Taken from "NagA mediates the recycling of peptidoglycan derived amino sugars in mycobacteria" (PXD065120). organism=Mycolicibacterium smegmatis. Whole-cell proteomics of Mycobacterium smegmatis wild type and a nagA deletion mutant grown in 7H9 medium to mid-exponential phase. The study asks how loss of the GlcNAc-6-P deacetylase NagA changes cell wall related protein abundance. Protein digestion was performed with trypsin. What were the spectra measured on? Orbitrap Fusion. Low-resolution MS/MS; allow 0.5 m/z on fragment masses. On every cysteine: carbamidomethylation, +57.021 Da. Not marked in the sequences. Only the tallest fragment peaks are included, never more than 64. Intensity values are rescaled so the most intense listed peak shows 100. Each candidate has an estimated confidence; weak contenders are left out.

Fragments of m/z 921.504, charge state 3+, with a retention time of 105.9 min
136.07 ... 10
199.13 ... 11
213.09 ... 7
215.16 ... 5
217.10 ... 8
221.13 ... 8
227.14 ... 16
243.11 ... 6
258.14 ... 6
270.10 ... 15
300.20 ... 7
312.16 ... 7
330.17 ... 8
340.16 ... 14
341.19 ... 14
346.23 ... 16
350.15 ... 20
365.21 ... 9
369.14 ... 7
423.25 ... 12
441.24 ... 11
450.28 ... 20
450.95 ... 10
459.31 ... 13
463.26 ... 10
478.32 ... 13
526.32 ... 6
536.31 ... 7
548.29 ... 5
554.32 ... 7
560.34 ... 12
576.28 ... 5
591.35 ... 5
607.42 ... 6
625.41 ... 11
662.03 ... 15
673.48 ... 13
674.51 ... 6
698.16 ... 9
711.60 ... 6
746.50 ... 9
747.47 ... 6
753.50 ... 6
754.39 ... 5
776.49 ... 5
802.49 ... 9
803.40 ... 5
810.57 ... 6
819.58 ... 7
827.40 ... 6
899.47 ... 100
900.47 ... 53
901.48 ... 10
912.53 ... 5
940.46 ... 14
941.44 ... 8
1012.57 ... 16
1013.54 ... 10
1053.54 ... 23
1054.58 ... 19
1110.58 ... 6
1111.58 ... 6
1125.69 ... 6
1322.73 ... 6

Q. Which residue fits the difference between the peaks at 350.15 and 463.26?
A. They sit 113.11 apart, and that matches leucine or isoleucine (L/I) (residue mass 113.08).

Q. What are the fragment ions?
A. 899.47 is y8, 900.47 is y8 M+1, 1053.54 is b10, 350.15 is b3, 450.28 is y8++, 346.23 is y3, 1012.57 is y9, 662.03 is b13++, 940.46 is b9, 459.31 is y4, 673.48 is y6, 560.34 is y5, 441.24 is y4-H2O or y8-H2O++, 463.26 is b4, 1013.54 is y9 M+1, 136.07 is immonium Y, 802.49 is y7, 221.13 is b2, 941.44 is b9 M+1, 819.58 is b16++, 827.40 is b8, 1110.58 is b11, 674.51 is y6 M+1, 1322.73 is b13, 711.60 is b14++, 258.14 is y2-NH3, 1125.69 is y10, 803.40 is y7 M+1, 576.28 is b5, 548.29 is a5

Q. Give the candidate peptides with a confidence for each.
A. YGELLGGHLIGPDVSELLPELTLAQK - 99%

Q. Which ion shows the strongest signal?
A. m/z 899.47 corresponds to y8, i.e. the last 8 residues (PELTLAQK), charge 1+.